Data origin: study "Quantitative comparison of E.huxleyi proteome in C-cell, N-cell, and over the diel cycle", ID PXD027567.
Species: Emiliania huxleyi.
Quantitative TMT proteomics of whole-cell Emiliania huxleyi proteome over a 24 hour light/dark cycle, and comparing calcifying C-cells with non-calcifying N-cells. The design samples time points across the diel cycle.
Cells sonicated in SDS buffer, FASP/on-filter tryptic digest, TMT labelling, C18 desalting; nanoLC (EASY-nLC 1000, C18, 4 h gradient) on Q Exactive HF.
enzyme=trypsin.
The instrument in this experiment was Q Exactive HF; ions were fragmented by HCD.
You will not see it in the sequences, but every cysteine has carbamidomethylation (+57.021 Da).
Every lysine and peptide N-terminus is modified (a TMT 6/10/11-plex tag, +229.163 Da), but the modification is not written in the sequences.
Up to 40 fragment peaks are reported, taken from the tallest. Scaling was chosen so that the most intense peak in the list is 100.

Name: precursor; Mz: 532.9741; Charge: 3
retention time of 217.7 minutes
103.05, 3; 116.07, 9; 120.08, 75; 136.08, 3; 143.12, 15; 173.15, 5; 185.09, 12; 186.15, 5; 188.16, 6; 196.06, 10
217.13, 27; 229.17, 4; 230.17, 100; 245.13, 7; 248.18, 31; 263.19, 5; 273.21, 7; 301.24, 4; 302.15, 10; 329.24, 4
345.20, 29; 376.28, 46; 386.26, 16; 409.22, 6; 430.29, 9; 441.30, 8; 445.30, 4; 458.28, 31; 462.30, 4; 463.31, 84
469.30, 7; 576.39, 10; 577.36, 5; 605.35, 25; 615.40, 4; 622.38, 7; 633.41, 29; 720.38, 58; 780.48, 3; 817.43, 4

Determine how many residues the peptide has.
10 residues in total.

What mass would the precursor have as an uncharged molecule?
1595.900 Da [(m/z − 1.00728) × 3].

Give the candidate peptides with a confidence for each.
DLFDPFGLSK
ID confidence: firm

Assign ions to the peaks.
120.08 F immonium, 217.13 int PF-CO, 230.17 whole tag, 245.13 int PF, 302.15 int PFG, 345.20 b1, 376.28 y1, 430.29 a2, 445.30 y2-H2O, 458.28 b2, 463.31 y2, 576.39 y3, 577.36 a3, 605.35 b3, 615.40 y4-H2O, 633.41 y4, 720.38 b4, 780.48 y5, 817.43 b5

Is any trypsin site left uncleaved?
There are none.

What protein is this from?
Light harvesting protein (Lhcf24, R1DAV6), residues 185 to 194.

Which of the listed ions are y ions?
y1, y2, y3, y4 and y5.

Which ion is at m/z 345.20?
Peak m/z 345.20 -> b1: the first residue (D), charge 1+.